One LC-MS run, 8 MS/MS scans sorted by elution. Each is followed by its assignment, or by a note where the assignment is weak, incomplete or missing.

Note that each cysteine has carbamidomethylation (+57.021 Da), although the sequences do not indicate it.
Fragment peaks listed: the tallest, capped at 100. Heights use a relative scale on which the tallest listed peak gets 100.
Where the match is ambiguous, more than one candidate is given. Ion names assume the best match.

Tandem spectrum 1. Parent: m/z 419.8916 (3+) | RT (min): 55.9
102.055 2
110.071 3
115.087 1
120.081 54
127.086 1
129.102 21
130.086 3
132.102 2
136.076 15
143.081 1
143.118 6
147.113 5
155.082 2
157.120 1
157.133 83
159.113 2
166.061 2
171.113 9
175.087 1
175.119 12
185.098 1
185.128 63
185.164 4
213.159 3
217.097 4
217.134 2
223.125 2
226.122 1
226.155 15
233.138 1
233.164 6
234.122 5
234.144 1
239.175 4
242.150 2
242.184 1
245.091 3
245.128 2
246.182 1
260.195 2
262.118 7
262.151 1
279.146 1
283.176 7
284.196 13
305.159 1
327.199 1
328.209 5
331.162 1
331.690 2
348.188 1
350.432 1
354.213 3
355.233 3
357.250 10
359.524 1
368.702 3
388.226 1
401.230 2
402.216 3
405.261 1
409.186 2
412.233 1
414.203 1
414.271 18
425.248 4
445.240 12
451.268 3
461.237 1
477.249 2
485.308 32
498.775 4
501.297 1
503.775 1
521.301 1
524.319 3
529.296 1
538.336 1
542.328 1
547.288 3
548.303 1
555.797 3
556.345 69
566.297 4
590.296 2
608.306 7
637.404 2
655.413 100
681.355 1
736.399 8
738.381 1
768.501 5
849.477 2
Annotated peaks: y(1) +K 147.113, y(2) +S 234.144, y(3) +N 348.188, y(4) +P 445.240, y(4)^2 223.125, y(5) +Y 608.306, y(6) +K 736.399, y(6)^2 368.702, y(7) +I 849.477, y(7)^2 425.248, y(8)^2 +F 498.775, y(9)^2 +N 555.797, b(2) +FN 262.118, b(3) +F 409.186, y(1)-18 129.102, y(1)-17 130.086, y(3)-17 331.162, y(5)-18 590.296, b(2)-17 245.091, a(2) 234.122, F immonium 120.081, Y immonium 136.076
Best match: FNFIKYPNSK (confidence 0.99)
Likely co-fragmented peptide: ALVAAGPKL [z=2] - y(1) 132.102, b(2) 185.128, y(2) 260.195, b(3) 284.196, b(4) 355.233, y(3) 357.250, y(4) 414.271, y(5) 485.308, y(6) 556.345, y(7) 655.413, y(8) 768.501

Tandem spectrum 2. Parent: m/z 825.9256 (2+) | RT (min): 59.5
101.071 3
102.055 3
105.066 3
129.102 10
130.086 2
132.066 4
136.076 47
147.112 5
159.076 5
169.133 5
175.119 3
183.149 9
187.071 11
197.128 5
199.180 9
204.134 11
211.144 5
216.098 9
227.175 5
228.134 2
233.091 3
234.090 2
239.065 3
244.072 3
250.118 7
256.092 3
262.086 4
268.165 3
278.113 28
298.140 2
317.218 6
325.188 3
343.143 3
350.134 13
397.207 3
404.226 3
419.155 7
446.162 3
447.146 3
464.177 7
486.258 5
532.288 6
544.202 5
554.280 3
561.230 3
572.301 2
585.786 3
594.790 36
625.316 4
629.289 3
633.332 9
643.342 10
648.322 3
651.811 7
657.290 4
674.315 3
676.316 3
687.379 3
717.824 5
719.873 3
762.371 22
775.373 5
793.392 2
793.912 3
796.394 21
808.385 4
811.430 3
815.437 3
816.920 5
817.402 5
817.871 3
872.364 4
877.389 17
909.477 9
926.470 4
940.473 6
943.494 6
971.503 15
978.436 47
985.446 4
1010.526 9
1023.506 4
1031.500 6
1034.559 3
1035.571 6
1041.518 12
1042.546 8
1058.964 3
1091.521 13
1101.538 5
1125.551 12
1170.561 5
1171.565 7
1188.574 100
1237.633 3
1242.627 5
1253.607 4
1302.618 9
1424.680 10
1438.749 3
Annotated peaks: y(1) +R 175.119, y(4) +AGT 404.226, y(6) +GA 532.288, y(7) +T 633.332, y(8) +Y 796.394, y(9) +I 909.477, y(10) +T 1010.526, y(11) +D 1125.551, y(12) +Q 1253.607, y(14) +GN 1424.680, b(2) +IL 227.175, y(11)-18^2 554.280, a(2) 199.180, precursor-18^2 816.920, Q immonium 101.071, Y immonium 136.076
Best match: ILGNQDTIYTGAAGTR (confidence 0.50); or LLGNQDTIYTGAAGTR (confidence 0.50)
Likely co-fragmented peptide: GEYNPITDNDSELGK [z=2] - y(1) 147.112, b(2) 187.071, y(2) 204.134, y(3) 317.218, b(3) 350.134, b(4) 464.177, b(5) 561.230, y(6) 648.322, b(6) 674.315, y(8) 877.389, y(9) 978.436, y(10) 1091.521, y(11) 1188.574, y(12) 1302.618

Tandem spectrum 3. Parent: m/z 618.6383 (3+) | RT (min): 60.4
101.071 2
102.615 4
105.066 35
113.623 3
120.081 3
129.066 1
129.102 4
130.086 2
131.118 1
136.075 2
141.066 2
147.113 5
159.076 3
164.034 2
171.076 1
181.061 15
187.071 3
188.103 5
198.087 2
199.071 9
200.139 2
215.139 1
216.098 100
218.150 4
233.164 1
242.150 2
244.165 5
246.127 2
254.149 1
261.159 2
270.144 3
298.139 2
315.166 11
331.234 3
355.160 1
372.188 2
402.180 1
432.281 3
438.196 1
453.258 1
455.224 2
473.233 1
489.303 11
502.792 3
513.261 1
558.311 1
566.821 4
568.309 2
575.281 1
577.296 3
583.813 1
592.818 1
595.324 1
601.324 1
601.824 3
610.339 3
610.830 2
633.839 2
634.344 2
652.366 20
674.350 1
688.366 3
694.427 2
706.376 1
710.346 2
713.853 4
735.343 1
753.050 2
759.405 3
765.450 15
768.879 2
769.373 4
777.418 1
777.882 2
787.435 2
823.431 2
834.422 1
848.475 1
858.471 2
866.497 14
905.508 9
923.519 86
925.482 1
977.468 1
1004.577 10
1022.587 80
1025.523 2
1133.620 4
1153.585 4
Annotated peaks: y(1) +K 147.113, y(4) +EYR 595.324, y(5) +D 710.346, y(6) +L 823.431, y(8) +TT 1025.523, y(8)^2 513.261, y(10) +GA 1153.585, y(10)^2 577.296, y(11)^2 +I 633.839, y(12)^2 +C 713.853, y(13)^2 +Q 777.882, y(14)^2 +I 834.422, b(2) +GE 187.071, y(1)-18 129.102, y(1)-17 130.086, y(13)-18^2 768.879, y(13)-17^2 769.373, a(2) 159.076, Q immonium 101.071, Y immonium 136.075, y(11)^2 13C 634.344
Best match: GEIQCIGATTLDEYRK (confidence 0.90)
Likely co-fragmented peptide: SQVGTLYGTLAK [z=2] - b(2) 216.098, y(2) 218.150, b(3) 315.166, y(3) 331.234, b(4) 372.188, y(4) 432.281, b(5) 473.233, y(5) 489.303, y(6) 652.366, y(7) 765.450, y(8) 866.497, y(9) 923.519, y(10) 1022.587

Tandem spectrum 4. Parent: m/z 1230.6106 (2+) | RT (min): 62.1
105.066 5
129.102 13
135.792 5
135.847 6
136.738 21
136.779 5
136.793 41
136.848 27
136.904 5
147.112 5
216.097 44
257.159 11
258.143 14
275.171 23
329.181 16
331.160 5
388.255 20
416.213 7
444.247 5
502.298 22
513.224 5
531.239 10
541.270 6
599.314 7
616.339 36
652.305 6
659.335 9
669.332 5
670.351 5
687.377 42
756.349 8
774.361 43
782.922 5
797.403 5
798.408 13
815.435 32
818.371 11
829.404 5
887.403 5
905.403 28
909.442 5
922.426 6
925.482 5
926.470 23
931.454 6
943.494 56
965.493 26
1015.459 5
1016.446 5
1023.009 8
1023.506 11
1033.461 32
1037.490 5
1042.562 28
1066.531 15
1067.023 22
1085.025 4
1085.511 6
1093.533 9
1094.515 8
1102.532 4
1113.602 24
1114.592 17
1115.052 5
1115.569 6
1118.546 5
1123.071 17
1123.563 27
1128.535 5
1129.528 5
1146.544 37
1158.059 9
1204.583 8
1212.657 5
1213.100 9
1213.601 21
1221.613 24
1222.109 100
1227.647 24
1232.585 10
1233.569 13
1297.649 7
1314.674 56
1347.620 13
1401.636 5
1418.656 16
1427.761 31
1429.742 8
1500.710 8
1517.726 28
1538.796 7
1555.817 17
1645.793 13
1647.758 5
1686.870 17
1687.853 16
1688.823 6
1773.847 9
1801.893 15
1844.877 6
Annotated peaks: y(1) +K 147.112, y(2) +Q 275.171, y(3) +L 388.255, y(4) +N 502.298, y(5) +N 616.339, y(6) +A 687.377, y(7) +Q 815.435, y(8) +Q 943.494, y(9) +V 1042.562, y(10) +A 1113.602, y(11) +N 1227.647, y(12) +S 1314.674, y(13) +L 1427.761, y(14) +Q 1555.817, y(15) +M 1686.870, y(16) +D 1801.893, y(17)^2 +K 965.493, y(18)^2 +D 1023.009, y(19)^2 +S 1066.531, y(20)^2 +L 1123.071, b(2) +SQ 216.097, b(3) +L 329.181, b(4) +S 416.213, b(5) +D 531.239, b(6) +K 659.335, b(7) +D 774.361, b(8) +M 905.403, b(9) +Q 1033.461, b(10) +L 1146.544, b(11) +S 1233.569, b(12) +N 1347.620, b(13) +A 1418.656, b(14) +V 1517.726, b(15) +Q 1645.793, b(16) +Q 1773.847, b(17) +A 1844.877, b(20)^2 +NNL 1093.533, y(1)-18 129.102, y(2)-18 257.159, y(2)-17 258.143, y(5)-17 599.314, y(6)-17 670.351, y(7)-17 798.408, y(8)-17 926.470, y(12)-17 1297.649, y(14)-17 1538.796, b(7)-18 756.349, b(9)-18 1015.459, b(10)-18 1128.535, b(10)-17 1129.528, b(13)-17 1401.636, b(14)-17 1500.710, a(10) 1118.546, precursor-18^2 1221.613, int. SDK 331.160, int. LSDK 444.247, y(18)^2 13C 1023.506, y(20)^2 13C 1123.563
Best match: SQLSDKDMQLSNAVQQANNLQK (confidence 0.99)

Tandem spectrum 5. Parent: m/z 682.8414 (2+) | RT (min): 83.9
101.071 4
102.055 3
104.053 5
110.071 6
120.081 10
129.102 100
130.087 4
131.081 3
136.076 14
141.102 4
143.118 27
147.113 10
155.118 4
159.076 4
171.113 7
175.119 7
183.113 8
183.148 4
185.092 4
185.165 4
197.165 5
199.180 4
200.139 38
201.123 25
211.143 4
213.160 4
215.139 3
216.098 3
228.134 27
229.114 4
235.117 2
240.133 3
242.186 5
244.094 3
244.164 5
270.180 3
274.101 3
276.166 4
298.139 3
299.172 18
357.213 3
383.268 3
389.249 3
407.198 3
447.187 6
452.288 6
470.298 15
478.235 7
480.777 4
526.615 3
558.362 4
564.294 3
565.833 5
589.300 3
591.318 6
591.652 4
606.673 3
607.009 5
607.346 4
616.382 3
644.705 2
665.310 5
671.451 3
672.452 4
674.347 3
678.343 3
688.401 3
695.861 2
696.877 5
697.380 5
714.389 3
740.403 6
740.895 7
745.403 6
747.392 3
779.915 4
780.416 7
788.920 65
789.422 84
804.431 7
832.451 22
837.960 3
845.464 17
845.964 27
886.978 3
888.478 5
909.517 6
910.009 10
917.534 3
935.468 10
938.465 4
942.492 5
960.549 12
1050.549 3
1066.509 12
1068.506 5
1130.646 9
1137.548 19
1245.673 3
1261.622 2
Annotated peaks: y(1) +K 147.113, y(3) +ME 407.198, y(4) +A 478.235, y(5) +I 591.318, y(7) +NV 804.431, y(8) +M 935.468, y(9) +M 1066.509, y(10) +A 1137.548, b(2) +NL 228.134, b(3) +A 299.172, y(1)-18 129.102, y(1)-17 130.087, a(2) 200.139, E immonium 102.055, M immonium 104.053
Best match: NLAMMNVIAMEK (confidence 0.99)

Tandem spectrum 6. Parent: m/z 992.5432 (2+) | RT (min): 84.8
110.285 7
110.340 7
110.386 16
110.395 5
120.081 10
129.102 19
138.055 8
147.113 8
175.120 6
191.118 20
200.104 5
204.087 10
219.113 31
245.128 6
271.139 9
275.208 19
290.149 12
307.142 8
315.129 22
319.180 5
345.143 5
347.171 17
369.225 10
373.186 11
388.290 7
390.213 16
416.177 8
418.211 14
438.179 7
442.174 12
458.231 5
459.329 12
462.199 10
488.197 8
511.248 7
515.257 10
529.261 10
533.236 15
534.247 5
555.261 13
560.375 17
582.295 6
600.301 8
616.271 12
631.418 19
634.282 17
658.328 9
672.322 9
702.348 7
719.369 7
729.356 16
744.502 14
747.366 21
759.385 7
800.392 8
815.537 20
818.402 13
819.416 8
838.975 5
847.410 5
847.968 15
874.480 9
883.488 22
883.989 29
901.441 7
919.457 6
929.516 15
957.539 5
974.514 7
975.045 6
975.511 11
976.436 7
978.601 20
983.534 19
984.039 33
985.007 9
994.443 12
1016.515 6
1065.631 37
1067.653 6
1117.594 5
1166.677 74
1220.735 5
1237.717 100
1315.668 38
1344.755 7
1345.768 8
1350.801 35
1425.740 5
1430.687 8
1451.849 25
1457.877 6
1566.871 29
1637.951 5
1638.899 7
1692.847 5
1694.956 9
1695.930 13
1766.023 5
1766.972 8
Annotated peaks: y(1) +K 147.113, y(2) +K 275.208, y(3) +I 388.290, y(4) +A 459.329, y(5) +T 560.375, y(6) +A 631.418, y(7) +L 744.502, y(8) +A 815.537, y(9) +Y 978.601, y(10) +S 1065.631, y(11) +T 1166.677, y(12) +A 1237.717, y(13) +L 1350.801, y(14) +T 1451.849, y(15) +D 1566.871, y(17)^2 +GA 847.968, y(18)^2 +A 883.488, b(2) +AF 219.113, b(3) +A 290.149, b(4) +G 347.171, b(5) +A 418.211, b(6) +D 533.236, b(7) +T 634.282, b(8) +L 747.366, b(9) +A 818.402, b(10) +T 919.457, y(1)-18 129.102, y(18)-18^2 874.480, b(7)-18 616.271, b(8)-18 729.356, b(9)-18 800.392, b(10)-18 901.441, a(2) 191.118, a(5) 390.213, a(8) 719.369, precursor-18^2 983.534, precursor-17^2 984.039, int. AGA 200.104, int. AGAD 315.129, int. GADT 345.143, F immonium 120.081, y(18)^2 13C 883.989
Best match: AFAGADTLATSYALATAIKK (confidence 0.99)

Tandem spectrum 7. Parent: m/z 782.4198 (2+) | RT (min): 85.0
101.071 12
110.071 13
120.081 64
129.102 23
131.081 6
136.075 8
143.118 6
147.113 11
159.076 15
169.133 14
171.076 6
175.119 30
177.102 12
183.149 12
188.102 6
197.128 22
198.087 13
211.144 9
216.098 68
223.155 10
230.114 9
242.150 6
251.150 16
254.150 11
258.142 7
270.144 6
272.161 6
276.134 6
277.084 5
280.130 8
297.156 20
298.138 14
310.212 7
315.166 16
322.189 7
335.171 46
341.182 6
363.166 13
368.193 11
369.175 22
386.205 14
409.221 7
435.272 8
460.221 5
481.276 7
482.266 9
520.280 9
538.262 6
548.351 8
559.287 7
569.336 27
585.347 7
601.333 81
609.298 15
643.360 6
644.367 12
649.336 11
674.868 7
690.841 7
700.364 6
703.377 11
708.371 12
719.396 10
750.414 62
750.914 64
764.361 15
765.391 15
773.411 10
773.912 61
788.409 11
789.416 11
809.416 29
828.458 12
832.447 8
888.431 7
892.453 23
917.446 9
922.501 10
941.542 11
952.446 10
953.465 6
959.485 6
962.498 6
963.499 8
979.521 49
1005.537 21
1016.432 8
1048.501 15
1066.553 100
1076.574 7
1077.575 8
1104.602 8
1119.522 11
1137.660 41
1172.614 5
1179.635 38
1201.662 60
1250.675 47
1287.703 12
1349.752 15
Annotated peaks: y(1) +R 175.119, y(5) 649.336, y(6) +D 764.361, y(7) +K 892.453, y(8) +I 1005.537, y(9) +V 1104.602, y(10) +P 1201.662, y(10)^2 601.333, y(11)^2 +F 674.868, y(12)^2 +G 703.377, b(2) +SA 159.076, b(3) +G 216.098, b(4) +F 363.166, b(5) +P 460.221, b(6) +V 559.287, y(6)-64 700.364, y(7)-64 828.458, y(8)-64 941.542, y(10)-64 1137.660, y(10)-64^2 569.336, b(3)-18 198.087, a(2) 131.081, a(3) 188.102, a(4) 335.171, precursor-64^2 750.414, precursor-18^2 773.411, int. AGF 276.134, int. PVI 310.212, F immonium 120.081, precursor-64^2 13C 750.914
Best match: SAGFPVIKDLM(ox)VDR (confidence 0.90)

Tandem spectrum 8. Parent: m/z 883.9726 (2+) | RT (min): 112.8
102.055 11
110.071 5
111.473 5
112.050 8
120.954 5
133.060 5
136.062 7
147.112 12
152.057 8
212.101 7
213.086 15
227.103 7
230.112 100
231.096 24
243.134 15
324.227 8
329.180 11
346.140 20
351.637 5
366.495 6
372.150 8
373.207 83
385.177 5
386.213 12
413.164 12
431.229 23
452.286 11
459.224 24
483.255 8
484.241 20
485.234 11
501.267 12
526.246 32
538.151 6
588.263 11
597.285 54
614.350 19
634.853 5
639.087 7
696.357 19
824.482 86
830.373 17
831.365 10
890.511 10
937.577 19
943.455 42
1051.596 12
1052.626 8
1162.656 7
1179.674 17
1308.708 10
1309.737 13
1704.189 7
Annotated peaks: y(1) +K 147.112, y(3) +PE 373.207, y(4) +Q 501.267, y(5) +L 614.350, y(7) +PL 824.482, y(8) +L 937.577, y(9) +N 1051.596, y(10) +Q 1179.674, y(11) +E 1308.708, b(3) +(pyro)-QYA 346.140, b(4) +L 459.224, b(5) +E 588.263, b(7) +QN 830.373, b(8) +L 943.455, y(4)-18 483.255, y(4)-17 484.241, y(10)-17 1162.656, a(4) 431.229, int. PE 227.103, int. LE 243.134, int. LPL 324.227, int. EQN 372.150, int. PLLQ 452.286, int. LEQN 485.234, E immonium 102.055
Best match: (pyro)-QYALEQNLPLLQPEK (confidence 0.99)

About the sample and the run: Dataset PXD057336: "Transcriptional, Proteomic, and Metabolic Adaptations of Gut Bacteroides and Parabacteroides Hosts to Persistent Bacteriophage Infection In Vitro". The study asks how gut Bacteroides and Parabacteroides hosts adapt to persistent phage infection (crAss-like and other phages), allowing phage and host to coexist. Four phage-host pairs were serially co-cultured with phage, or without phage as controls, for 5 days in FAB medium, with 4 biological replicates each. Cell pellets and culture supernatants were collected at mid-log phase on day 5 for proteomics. The protease used was trypsin. Setup: Orbitrap Exploris 480, HCD.